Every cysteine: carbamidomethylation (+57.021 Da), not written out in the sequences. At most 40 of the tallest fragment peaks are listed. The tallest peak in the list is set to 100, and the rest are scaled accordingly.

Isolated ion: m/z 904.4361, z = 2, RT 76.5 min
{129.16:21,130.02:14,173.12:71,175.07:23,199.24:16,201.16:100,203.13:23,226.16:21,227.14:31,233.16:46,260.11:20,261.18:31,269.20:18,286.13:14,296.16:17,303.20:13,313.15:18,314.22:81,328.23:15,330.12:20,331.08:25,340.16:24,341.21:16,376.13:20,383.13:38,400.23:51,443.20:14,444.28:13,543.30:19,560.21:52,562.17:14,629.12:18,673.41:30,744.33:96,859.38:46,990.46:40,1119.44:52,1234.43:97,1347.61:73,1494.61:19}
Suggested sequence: SLLFLDEMDALCPQR - confident, 99%
Modified residues: only the fixed ones | Elemental formula: C78H126N20O25S2 | Mass error: -3.8 ppm | Bond coverage: 13 of 14 | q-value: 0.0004 | From protein: ATPase family gene 2 protein homolog B (AFG2B, Q9BVQ7) | Measured neutral mass: 1806.858 Da | Termini: one end was not made by the enzyme
Ions assigned:
{129.16:21 (?),130.02:14 (?),173.12:71 (a2),175.07:23 (y1),199.24:16 (?),201.16:100 (b2),203.13:23 (?),226.16:21 (?),227.14:31 (?),233.16:46 (?),260.11:20 (?),261.18:31 (?),269.20:18 (?),286.13:14 (a3 or y2-NH3),296.16:17 (b3-H2O),303.20:13 (y2),313.15:18 (?),314.22:81 (b3),328.23:15 (?),330.12:20 (?),331.08:25 (?),340.16:24 (?),341.21:16 (?),376.13:20 (?),383.13:38 (?),400.23:51 (y3),443.20:14 (b4-H2O),444.28:13 (?),543.30:19 (y4-NH3),560.21:52 (y4),562.17:14 (?),629.12:18 (?),673.41:30 (y5),744.33:96 (y6),859.38:46 (y7),990.46:40 (y8),1119.44:52 (y9),1234.43:97 (y10),1347.61:73 (y11),1494.61:19 (y12)}

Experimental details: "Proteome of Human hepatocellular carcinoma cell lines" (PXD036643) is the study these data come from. Sample organism: Homo sapiens. The sample: run type: fraction series; strain: HCCLM3; material: cultured cells; health: hepatocellular carcinoma; medium: DMEM with 10% fetal bovine serum; extract: whole-cell lysate tryptic peptides, high-pH reversed-phase fractionated; fraction: 5. Protein cleavage by trypsin. The spectra come from Q Exactive HF, and fragmentation was by HCD. Fragments were measured at unit resolution, so match them within 0.5 m/z.